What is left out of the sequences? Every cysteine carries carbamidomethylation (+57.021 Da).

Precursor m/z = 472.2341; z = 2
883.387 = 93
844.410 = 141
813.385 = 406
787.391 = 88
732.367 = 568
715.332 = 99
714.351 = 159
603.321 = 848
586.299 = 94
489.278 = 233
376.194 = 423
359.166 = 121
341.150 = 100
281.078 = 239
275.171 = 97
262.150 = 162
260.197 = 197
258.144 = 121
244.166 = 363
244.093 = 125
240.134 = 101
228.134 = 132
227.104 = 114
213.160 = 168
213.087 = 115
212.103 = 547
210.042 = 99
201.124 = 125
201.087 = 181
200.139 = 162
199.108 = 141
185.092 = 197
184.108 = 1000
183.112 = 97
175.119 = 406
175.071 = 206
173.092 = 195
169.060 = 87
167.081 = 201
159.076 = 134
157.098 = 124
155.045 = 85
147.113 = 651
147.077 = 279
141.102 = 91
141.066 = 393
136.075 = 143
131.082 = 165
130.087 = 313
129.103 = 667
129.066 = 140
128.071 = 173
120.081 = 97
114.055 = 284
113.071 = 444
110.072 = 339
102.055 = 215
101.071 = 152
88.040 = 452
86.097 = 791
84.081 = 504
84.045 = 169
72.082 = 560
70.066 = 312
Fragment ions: 184.11 is a2+, 603.32 is y5+, 86.10 is Imm-L/I, 732.37 is y6+, 212.10 is b2+, 113.07 is a1+, 376.19 is y3+, 175.12 is y1+, 141.07 is b1+, 489.28 is y4+, 102.06 is Imm-E, 84.05 is Imm-E-H2O, 262.15 is y2+, 714.35 is y6-H2O+, 359.17 is y3-NH3+, 341.15 is b3+, 715.33 is y6-NH3+, 586.30 is y5-NH3+
Candidates:
1. (+26)-NAENINSR [90%]
Mods: an acetaldehyde adduct on the N-terminus
Precursor mass error: +1.8 ppm
Cleavages seen: 7 of 7
Source protein: Large ribosomal subunit protein eL30 (rpl-30, Q9XWS4)
Protein positions: 12-19
Stretches of unproven order: none

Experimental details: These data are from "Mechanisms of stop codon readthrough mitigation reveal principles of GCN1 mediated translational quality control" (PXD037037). The study's record names Caenorhabditis elegans and Homo sapiens. The protease here was trypsin. How were the spectra acquired? On Q Exactive HF, using HCD.